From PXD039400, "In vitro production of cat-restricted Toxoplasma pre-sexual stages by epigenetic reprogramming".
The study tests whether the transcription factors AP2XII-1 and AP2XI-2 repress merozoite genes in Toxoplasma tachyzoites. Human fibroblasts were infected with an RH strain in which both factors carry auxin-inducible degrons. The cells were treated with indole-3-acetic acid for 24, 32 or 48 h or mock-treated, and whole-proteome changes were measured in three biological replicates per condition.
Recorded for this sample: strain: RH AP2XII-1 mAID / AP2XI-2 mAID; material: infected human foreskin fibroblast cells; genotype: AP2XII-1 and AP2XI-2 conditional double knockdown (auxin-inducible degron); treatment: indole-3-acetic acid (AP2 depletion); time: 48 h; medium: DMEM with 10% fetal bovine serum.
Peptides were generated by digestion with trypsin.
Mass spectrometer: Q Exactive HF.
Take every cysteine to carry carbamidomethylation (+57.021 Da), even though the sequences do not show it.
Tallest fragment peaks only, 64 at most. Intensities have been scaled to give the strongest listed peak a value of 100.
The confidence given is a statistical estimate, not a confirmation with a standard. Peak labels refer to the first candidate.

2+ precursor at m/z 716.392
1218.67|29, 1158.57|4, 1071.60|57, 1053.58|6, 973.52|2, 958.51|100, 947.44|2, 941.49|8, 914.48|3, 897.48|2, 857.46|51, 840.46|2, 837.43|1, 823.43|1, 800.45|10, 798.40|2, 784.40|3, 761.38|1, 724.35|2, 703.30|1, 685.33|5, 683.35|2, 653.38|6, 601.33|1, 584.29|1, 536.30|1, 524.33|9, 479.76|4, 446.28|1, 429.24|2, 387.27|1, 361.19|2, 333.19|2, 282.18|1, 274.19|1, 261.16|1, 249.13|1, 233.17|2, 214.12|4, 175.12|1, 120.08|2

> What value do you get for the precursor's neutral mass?
1430.769 Da; that is (m/z − 1.00728) times 2.

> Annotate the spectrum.
Imm-F (120.08); y1 (175.12); b3 (214.12); internal-FL-CO (233.17); internal-FL (261.16); y2 (274.19); a4 (333.19); b4 (361.19); y3 (387.27); y7(2+) (429.24); y8(2+) (479.76); y4 (524.33); y9(2+) (536.30); y5 (653.38); y6 (800.45); y7 (857.46); y8-NH3 (941.49); y8 (958.51); y9 (1071.60); y10 (1218.67)

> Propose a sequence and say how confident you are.
1. GGVFLTGFEHLVR: almost certain, 99%

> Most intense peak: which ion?
The peak at m/z 958.51 belongs to y8, i.e. the last 8 residues (TGFEHLVR), charge 1+.

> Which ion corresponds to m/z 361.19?
Ion b4 is the peak at m/z 361.19: the first 4 residues (GGVF), charge 1+.

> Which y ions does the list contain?
y1, y2, y3, y4, y5, y6, y7, y8, y9 and y10.

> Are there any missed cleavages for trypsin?
None.